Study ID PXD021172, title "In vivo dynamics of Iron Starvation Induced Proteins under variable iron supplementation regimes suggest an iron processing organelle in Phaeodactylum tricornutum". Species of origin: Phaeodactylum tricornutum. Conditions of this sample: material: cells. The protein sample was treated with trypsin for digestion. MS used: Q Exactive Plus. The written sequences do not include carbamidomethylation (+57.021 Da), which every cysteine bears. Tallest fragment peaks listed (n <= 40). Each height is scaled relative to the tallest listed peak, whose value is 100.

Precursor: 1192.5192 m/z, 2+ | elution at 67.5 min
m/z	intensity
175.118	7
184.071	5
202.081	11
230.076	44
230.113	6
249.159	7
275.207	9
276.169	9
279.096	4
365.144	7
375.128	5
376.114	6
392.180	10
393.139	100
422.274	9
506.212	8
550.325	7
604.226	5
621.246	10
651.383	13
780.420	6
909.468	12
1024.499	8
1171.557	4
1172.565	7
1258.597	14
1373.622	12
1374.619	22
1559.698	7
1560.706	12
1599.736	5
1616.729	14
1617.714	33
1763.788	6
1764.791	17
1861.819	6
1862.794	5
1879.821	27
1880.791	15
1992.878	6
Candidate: NDYIDFGWDSFDEETQFKK
Estimated confidence: 99%
Could also be: none in contention
Molecular formula: C109H146N24O37
Precursor mass error: -1.8 ppm
Cleavages seen: 15 of 18
Order not shown by the fragments: N1-D2, I4-D5
Fragment assignments: 393.14 b3 | 230.08 b2 | 1616.73 y13 | 1258.60 y10 | 651.38 y5 | 1560.71 y12+i | 1373.62 y11 | 909.47 y7 | 202.08 a2 | 392.18 internal DYI | 621.25 b5 | 276.17 internal FK | 275.21 y2 | 422.27 y3 | 1024.50 y8 | 365.14 a3 | 1559.70 y12 | 550.33 y4 | 376.11 b3-NH3 | 780.42 y6 | 1763.79 y14 | 1861.82 y15-NH3 | 230.11 internal TQ | 375.13 b3-H2O | 604.23 b5-NH3 | 279.10 internal DY | 1171.56 y9